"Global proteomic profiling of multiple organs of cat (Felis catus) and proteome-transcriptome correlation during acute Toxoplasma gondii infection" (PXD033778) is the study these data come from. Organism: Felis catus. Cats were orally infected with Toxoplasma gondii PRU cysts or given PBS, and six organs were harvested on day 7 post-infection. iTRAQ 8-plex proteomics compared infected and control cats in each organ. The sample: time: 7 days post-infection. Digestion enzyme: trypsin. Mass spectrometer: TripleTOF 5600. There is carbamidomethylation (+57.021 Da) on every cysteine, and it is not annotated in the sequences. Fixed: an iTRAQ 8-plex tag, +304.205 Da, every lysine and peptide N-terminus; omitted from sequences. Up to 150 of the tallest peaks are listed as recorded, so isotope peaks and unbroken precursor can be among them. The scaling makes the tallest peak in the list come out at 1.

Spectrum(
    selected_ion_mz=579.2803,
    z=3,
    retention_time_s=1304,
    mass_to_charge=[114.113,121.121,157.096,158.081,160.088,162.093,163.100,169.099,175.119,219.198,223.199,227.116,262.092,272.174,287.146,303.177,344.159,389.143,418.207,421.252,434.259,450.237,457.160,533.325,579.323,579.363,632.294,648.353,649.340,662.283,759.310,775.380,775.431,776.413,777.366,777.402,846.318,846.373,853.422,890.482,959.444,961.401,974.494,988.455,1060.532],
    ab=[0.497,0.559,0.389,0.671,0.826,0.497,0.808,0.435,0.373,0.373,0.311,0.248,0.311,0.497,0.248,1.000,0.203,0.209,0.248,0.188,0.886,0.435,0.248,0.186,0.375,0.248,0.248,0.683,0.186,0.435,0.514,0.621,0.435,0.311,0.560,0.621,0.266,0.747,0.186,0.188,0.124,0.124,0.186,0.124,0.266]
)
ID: EVDEISPEDDQR [0.99]
PTMs: only the fixed ones | Elemental formula: C64[13C]7H114N19[15N]O30 | Calculated monoisotopic mass: 1734.8215 Da | Cleavages seen: 9 of 11 | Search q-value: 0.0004 | Taxon: Felis catus | Precursor neutral mass: 1734.819 Da
Fragment matches:
175.119  y_1
303.177  y_2
418.207  y_3
662.283  y_5
846.373  y_7
959.444  y_8
434.259  b_1
533.325  b_2
648.353  b_3
777.402  b_4
890.482  b_5
457.160  internal PEDD
114.113  tag reporter
121.121  tag reporter